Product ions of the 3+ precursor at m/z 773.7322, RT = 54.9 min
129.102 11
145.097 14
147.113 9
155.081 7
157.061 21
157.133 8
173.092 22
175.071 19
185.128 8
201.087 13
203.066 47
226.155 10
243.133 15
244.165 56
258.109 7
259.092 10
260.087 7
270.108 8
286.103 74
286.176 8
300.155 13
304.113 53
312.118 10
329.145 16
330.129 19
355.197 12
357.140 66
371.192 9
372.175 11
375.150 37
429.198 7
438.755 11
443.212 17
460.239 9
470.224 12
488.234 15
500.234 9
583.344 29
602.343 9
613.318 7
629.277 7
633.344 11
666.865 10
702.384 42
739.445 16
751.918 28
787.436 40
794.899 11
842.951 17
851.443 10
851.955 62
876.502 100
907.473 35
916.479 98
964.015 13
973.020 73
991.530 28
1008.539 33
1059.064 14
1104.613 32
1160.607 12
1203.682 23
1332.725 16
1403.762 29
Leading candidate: SDTALEEAVAEVLDHRPIEPK
Conf.: 99%
Calculated monoisotopic mass: 2318.1754 Da
Precursor mass error: -0.3 ppm
Intensity explained: 92%
Order taken from the database: S1-D2, P17-E19
Ion assignments: 129.102 y(1)-H2O | 145.097 internal TA-CO | 147.113 y(1) | 155.081 internal TA-H2O | 157.133 internal AL-CO | 173.092 internal TA | 175.071 a(2) | 185.128 internal AL | 201.087 internal EA | 203.066 b(2) | 226.155 y(2)-H2O | 243.133 internal LE | 244.165 y(2) | 259.092 internal EE | 286.103 b(3)-H2O | 286.176 internal TAL | 300.155 internal EAV | 304.113 b(3) | 312.118 internal EEA-H2O | 330.129 internal EEA | 355.197 y(3)-H2O | 357.140 b(4)-H2O | 371.192 internal EAVA | 372.175 internal LEE | 375.150 b(4) | 429.198 internal EEAV | 438.755 y(7)^2 | 443.212 internal ALEE | 460.239 a(5) | 470.224 b(5)-H2O | 488.234 b(5) | 583.344 y(5) | 602.343 y(10)^2 | 666.865 y(11)^2 | 702.384 y(12)^2 | 739.445 y(6) | 751.918 y(13)^2 | 787.436 y(14)^2 | 842.951 y(15)-H2O^2 | 851.955 y(15)^2 | 876.502 y(7) | 907.473 y(16)-H2O^2 | 916.479 y(16)^2 | 964.015 y(17)-H2O^2 | 973.020 y(17)^2 | 991.530 y(8) | 1008.539 y(18)^2 | 1059.064 y(19)^2 | 1104.613 y(9) | 1203.682 y(10) | 1332.725 y(11) | 1403.762 y(12)

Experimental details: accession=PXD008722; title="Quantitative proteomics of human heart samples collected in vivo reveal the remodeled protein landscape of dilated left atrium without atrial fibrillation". Species of origin: Homo sapiens. Sample details: material: right atrium biopsy; clinical group: mitral valve regurgitation; fraction: 9. Proteolysis was carried out with trypsin. Spectra from Q Exactive, fragmentation method HCD.